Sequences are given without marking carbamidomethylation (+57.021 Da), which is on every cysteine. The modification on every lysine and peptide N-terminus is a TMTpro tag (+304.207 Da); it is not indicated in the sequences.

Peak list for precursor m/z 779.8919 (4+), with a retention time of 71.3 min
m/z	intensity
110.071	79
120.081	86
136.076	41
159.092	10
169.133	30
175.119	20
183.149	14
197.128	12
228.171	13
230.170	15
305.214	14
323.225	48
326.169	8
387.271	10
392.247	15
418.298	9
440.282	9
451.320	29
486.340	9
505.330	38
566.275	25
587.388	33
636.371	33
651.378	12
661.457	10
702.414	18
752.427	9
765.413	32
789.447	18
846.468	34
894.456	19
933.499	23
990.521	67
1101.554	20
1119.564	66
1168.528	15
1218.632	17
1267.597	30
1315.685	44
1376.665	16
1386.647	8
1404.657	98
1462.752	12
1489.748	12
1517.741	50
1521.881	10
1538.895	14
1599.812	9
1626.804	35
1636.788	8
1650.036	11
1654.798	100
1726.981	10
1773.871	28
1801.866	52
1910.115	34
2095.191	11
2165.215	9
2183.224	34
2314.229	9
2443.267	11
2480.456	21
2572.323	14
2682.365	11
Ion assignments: {"175.119": "y_1", "387.271": "y_3", "486.340": "y_4", "587.388": "y_5", "702.414": "y_6", "789.447": "y_7", "846.468": "y_8", "933.499": "y_9", "990.521": "y_10", "1119.564": "y_11", "1218.632": "y_12", "1315.685": "y_13", "1462.752": "y_14", "1599.812": "y_15", "392.247": "b_1", "505.330": "b_2", "636.371": "b_3", "765.413": "b_4", "894.456": "b_5", "1168.528": "b_8", "1267.597": "b_9", "1404.657": "b_10", "1517.741": "b_11", "1654.798": "b_12", "1801.866": "b_13", "1101.554": "y_11-H2O", "1386.647": "b_10-H2O", "1636.788": "b_12-H2O", "1376.665": "a_10", "1489.748": "a_11", "1626.804": "a_12", "1773.871": "a_13", "169.133": "internal-PV-CO", "197.128": "internal-PV", "326.169": "internal-PVE", "110.071": "Imm-H", "120.081": "Imm-F", "305.214": "cleaved tag"}
Candidate peptides:
#1 SIMEECGGVHIHFPVEGSGSDTVVIR (confidence 0.99)
Monoisotopic mass: 3115.5391 Da
Mass error: -0.2 ppm
Cleavages seen: 22 of 25
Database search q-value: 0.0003
From protein: Vigilin (Hdlbp, Q9Z1A6)
Taxon: Rattus norvegicus
Measured neutral mass: 3115.538 Da

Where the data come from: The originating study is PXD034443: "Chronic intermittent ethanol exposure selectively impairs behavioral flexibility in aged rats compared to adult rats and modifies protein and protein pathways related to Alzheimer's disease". Sampled organism(s): Rattus norvegicus. The sample: material: hippocampus; time: young adult (8 weeks old at start); tmt mix: ethanol gavage and water gavage rats; fraction: 20. The digest was prepared with trypsin. Spectra from Q Exactive HF.